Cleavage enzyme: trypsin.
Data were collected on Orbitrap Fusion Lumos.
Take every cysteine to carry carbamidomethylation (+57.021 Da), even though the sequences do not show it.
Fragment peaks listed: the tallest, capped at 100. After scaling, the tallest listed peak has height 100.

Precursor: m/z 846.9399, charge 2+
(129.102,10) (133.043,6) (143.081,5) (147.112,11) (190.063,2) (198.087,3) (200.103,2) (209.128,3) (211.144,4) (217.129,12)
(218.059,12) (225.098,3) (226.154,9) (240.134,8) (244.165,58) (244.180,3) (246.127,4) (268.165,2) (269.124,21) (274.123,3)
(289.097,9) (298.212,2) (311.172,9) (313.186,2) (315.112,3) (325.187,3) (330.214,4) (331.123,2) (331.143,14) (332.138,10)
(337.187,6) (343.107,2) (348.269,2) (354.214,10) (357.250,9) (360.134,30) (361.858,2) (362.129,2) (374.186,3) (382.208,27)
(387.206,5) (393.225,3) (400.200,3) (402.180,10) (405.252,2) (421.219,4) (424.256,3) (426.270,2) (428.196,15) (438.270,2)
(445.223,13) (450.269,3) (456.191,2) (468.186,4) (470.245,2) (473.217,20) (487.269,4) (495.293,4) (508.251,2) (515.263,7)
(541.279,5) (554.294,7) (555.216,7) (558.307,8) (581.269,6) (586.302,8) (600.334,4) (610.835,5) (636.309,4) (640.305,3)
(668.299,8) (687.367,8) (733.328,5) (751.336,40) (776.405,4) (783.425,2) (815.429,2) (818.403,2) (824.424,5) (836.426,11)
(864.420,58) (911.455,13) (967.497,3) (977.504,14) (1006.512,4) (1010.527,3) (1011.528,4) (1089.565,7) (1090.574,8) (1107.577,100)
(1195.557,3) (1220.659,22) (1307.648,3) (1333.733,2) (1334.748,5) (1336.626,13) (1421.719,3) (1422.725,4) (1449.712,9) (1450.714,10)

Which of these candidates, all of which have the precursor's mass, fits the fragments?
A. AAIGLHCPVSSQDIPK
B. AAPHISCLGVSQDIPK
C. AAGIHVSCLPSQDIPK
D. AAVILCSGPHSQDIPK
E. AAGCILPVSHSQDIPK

AAGCILPVSHSQDIPK, option E. Match counts for b and y ions: 11 for A, 10 for B, 11 for C, 10 for D and 20 for E.

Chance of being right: 99%
Ions assigned:
y10	1107.577
y2	244.165
b4	360.134
y11	1220.659
b5	473.217
int GCI	331.143
y8	911.455
b13	1336.626
a5	445.223
int GC	218.059
y1	147.112
int AGCI	402.180
a4	332.138
b14 M+1	1450.714
y1-H2O	129.102
y3	357.250
b14	1449.712
int AGC	289.097
y2-H2O	226.154
y10-H2O M+1	1090.574
b6	586.302
a6	558.307
y6	687.367
y10(2+)	554.294
y10-H2O	1089.565
imm C(cam)	133.043
y11(2+)	610.835
y7	824.424
b2	143.081
int CIL	387.206
a14 M+1	1422.725
int LP	211.144
int HSQD	468.186
b10	1006.512
y5	600.334
y9 M+1	1011.528
int PVSHSQ	636.309
int CI-CO	246.127
int PVSH	421.219
y9	1010.527
int CI	274.123
int SH	225.098
a14	1421.719
int PVSHS	508.251
b3	200.103
int SQD	331.123
int GC-CO	190.063